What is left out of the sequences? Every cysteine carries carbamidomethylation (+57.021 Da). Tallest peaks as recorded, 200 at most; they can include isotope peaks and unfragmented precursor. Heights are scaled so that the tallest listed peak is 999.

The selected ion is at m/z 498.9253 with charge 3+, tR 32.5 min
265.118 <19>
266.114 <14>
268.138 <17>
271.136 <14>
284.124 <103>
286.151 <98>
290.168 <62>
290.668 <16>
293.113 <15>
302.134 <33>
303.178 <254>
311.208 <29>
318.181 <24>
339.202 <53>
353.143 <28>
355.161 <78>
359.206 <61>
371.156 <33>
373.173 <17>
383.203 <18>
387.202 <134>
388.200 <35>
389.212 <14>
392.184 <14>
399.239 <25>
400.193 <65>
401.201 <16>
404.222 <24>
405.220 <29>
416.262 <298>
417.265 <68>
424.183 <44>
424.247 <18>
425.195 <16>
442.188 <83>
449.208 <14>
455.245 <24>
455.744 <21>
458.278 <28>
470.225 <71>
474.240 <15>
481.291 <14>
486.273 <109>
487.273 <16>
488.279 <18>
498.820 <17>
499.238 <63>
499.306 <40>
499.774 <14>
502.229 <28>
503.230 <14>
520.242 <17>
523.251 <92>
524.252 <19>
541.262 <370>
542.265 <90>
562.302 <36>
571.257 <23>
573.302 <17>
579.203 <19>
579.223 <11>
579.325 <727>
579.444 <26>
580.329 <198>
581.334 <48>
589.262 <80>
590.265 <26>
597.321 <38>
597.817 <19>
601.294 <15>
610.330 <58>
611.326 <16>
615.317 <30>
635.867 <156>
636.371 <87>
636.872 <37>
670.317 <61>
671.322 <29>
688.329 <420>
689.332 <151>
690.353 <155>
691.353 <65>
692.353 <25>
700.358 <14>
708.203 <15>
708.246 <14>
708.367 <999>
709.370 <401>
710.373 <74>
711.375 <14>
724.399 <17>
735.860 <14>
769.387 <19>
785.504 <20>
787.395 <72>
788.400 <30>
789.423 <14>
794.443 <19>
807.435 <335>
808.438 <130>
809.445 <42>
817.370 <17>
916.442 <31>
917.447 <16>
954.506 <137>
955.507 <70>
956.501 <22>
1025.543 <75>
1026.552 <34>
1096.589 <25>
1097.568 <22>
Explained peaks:
265.118,internal EY-CO
284.124,b3-H2O
286.151,y2-NH3
290.168,y4²⁺
290.668,y4²⁺ M+1
293.113,internal EY
302.134,b3
303.178,y2
318.181,internal AFV
355.161,internal DPAA
371.156,internal SDPA
387.202,internal PAAF
392.184,internal VEY
399.239,y3-NH3
404.222,y6²⁺
416.262,y3
417.265,y3 M+1
470.225,b5
486.273,internal PAAFV
487.273,internal PAAFV M+1
523.251,b6-H2O
524.252,b6-H2O M+1
541.262,b6
542.265,b6 M+1
562.302,y4-NH3
579.325,y4
580.329,y4 M+1
581.334,y4 M+2
597.321,y10²⁺
597.817,y10²⁺ M+1
615.317,internal PAAFVE
670.317,b7-H2O
671.322,b7-H2O M+1
688.329,b7
689.332,b7 M+1
690.353,y5-H2O
691.353,y5-H2O M+1
692.353,y5-H2O M+2
708.367,y5
709.370,y5 M+1
710.373,y5 M+2
711.375,y5 M+3
769.387,b8-H2O
787.395,b8
788.400,b8 M+1
789.423,y6-H2O
807.435,y6
808.438,y6 M+1
809.445,y6 M+2
916.442,b9
917.447,b9 M+1
954.506,y7
955.507,y7 M+1
1025.543,y8
1026.552,y8 M+1
1096.589,y9
Top candidate: VSDPAAFVEYLQR (99%)
Modifications: none
Elemental formula: C68H103N17O21
Precursor mass error: +1.8 ppm
Explained intensity: 80%
Species: Myxococcus xanthus
Neutral mass: 1493.754 Da

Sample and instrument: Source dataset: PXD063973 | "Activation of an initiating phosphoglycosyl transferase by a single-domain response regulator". This one is from Myxococcus xanthus DK 1622. Sample details: strain: DK1622 background; material: cells. The enzyme used for digestion was trypsin. The instrument was Orbitrap Exploris 480, and the fragmentation method was HCD.